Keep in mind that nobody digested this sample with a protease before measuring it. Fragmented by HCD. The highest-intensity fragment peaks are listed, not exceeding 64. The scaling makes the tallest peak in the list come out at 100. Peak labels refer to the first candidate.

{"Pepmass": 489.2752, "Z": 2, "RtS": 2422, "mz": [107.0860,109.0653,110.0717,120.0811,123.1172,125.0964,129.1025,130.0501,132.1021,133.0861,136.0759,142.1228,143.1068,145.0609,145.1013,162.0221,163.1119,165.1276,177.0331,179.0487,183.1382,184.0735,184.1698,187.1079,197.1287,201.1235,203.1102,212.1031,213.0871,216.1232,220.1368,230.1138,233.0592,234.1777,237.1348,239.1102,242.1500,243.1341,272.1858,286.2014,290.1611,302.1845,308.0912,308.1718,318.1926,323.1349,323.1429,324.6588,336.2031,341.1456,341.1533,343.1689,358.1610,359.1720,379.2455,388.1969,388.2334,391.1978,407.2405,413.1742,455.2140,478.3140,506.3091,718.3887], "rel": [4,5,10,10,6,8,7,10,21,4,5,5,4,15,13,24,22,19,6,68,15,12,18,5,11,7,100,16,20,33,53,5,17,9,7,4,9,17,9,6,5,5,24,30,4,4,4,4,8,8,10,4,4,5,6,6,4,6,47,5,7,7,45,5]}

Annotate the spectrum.
132.1021: y1 +L | 308.1718: b3 +AVH | 407.2405: b4 +V | 506.3091: b5 +V | 302.1845: b6(2+) +P | 718.3887: b7 +D | 242.1500: y2-H2O | 243.1341: y2-NH3 | 358.1610: y3-NH3 | 455.2140: y4-NH3 | 290.1611: b3-H2O | 379.2455: a4 | 478.3140: a5 | 336.2031: int. VHV | 341.1456: int. PDQ | 110.0717: imm H

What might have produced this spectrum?
AVHVVPDQL
Estimated probability: 0.99